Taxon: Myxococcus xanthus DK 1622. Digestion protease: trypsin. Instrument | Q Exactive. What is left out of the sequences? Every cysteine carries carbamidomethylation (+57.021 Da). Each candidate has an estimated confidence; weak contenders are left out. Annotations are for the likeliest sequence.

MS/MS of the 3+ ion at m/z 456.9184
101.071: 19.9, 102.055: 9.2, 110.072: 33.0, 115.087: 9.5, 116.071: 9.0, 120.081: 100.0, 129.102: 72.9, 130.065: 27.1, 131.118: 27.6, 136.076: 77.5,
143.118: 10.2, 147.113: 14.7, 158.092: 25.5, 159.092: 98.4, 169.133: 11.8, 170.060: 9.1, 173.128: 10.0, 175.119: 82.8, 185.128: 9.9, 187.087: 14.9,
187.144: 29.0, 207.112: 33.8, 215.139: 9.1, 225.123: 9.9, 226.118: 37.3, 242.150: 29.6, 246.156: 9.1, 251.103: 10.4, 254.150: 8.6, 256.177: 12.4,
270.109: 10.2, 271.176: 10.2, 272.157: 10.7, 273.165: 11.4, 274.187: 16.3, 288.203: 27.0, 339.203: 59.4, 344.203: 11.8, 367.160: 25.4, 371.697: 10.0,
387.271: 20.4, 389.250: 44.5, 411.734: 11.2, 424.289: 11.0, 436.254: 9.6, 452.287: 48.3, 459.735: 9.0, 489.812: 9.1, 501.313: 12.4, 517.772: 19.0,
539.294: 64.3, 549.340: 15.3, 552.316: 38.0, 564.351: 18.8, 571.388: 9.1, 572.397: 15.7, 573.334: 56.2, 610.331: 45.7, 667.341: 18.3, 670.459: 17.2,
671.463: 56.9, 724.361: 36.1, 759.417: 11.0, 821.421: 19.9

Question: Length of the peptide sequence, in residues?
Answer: Residues: 12.

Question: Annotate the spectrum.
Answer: {"y1": 175.119, "y2": 274.187, "y3": 387.271, "y5": 573.334, "y6": 759.417, "b2": 256.177, "b5": 539.294, "b6": 610.331, "y1-NH3": 158.092, "y6-NH3^2": 371.697, "b2-NH3^2": 120.081, "immonium W": 159.092}

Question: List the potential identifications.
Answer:
1. RVPADAWDALVR (confidence 99%)